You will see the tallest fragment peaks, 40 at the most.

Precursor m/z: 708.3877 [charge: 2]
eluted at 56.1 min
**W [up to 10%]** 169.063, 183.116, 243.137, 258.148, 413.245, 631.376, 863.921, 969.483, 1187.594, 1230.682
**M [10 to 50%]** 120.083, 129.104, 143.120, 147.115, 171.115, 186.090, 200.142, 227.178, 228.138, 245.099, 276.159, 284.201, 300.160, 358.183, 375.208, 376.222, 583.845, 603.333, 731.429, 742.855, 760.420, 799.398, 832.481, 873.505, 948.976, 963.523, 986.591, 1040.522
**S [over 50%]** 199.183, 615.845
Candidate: ANPM(ox)IIELLEEK
Estimated probability: 99%
Elemental formula: C62H106N14O21S
Calculated mass: 1414.7378 Da
Mass error: +16.3 ppm
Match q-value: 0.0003
Organism: Brochothrix thermosphacta
Observed mass: 1414.761 Da
Fragment matches:
m/z 147.115: y1 +K
m/z 276.159: y2 +E
m/z 631.376: y5 +LLE
m/z 760.420: y6 +E
m/z 873.505: y7 +I
m/z 986.591: y8 +I
m/z 1230.682: y10 +PM(ox)
m/z 615.845: y10++
m/z 186.090: b2 +AN
m/z 129.104: y1-H2O
m/z 258.148: y2-H2O
m/z 583.845: y10-CH4SO++
m/z 169.063: b2-NH3
m/z 358.183: internal PM(ox)I
Further peaks fit a co-eluting peptide: NLFAMEGYLTQK [z=2] - b2 228.138, b3 375.208, y3 376.222, y8 969.483, y9 1040.522, y10 1187.594

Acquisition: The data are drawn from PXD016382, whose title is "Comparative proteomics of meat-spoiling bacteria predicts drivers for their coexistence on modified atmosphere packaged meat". Recorded for this sample: material: bacterial cells; medium: meat simulation medium; time: exponential growth phase. Protein digestion was performed with trypsin. Data were collected with HCD fragmentation on Q Exactive HF-X.